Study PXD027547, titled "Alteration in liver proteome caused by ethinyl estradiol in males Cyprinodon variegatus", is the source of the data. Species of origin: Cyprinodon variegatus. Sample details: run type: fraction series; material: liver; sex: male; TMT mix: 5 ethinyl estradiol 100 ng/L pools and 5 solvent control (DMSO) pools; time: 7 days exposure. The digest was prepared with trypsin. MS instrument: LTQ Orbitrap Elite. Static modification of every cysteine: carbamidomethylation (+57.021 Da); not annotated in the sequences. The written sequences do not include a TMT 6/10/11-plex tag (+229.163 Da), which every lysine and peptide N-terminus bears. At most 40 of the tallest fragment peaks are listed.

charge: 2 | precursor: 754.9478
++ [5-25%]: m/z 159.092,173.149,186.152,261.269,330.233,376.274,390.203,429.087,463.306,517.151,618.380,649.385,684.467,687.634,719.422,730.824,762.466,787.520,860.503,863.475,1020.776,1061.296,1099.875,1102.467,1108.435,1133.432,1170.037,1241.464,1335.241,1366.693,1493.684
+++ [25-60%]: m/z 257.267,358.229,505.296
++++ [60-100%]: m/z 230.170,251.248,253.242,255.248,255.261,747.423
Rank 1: QFLEIWSK
Conf.: high
Modified residues: only the fixed ones; Formula: C67[13C]8H115N13[15N]2O17; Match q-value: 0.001
Peak labels: 230.170 is tag ion; 747.423 is b4; 358.229 is b1; 505.296 is b2; 330.233 is a1; 649.385 is y3; 618.380 is b3; 159.092 is imm(W); 463.306 is y2; 376.274 is y1; 719.422 is a4; 860.503 is b5; 762.466 is y4; 390.203 is internal FLE